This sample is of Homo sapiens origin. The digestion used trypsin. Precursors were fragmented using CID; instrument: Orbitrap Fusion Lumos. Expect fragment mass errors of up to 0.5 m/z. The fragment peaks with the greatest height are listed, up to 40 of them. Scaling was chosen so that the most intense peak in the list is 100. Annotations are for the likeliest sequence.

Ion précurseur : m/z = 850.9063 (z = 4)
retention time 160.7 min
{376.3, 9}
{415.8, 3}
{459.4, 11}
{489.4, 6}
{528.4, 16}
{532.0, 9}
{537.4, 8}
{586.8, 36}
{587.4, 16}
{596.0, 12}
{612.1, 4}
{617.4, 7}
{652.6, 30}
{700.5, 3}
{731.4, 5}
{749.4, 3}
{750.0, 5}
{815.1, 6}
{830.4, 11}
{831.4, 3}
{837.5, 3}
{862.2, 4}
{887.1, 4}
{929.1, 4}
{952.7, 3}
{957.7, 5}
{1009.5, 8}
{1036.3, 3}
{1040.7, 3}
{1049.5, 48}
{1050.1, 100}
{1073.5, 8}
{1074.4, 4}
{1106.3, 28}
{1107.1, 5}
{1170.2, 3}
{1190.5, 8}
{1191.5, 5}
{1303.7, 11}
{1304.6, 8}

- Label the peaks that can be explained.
  376.3 y1 +K(tmt) | 489.4 y2 +L | 617.4 y3 +Q | 837.5 y5 +GY | 532.0 y7^2+ +PQ | 612.1 y8^2+ +C(cam) | 749.4 y10^2+ +C(cam)D | 815.1 y11^2+ +M | 929.1 y13^2+ +DL | 957.7 y14^2+ +G | 1049.5 y16^2+ +PS | 1106.3 y17^2+ +L | 731.4 b4 | 830.4 b5 +V | 1190.5 b9 | 596.0 b9^2+ | 1303.7 b10 +L | 652.6 b10^2+ | 887.1 b15^2+ | 952.7 b16^2+ +M | 1170.2 b19^2+ +C(cam)DC(cam) | 1073.5 b8-18 | 459.4 a2 or b6^2+ | 831.4 b5 M+1 | 1074.4 b8-18 M+1 | 1191.5 b9 M+1 | 1304.6 b10 M+1

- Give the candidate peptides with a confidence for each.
  (tmt)-C(cam)PEDVSSSVLPSGDLMC(cam)DC(cam)PQGYQLK(tmt)
P(correct): 0.99

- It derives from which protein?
  Sortilin-related receptor (SORL1, Q92673), residues 1042 to 1067.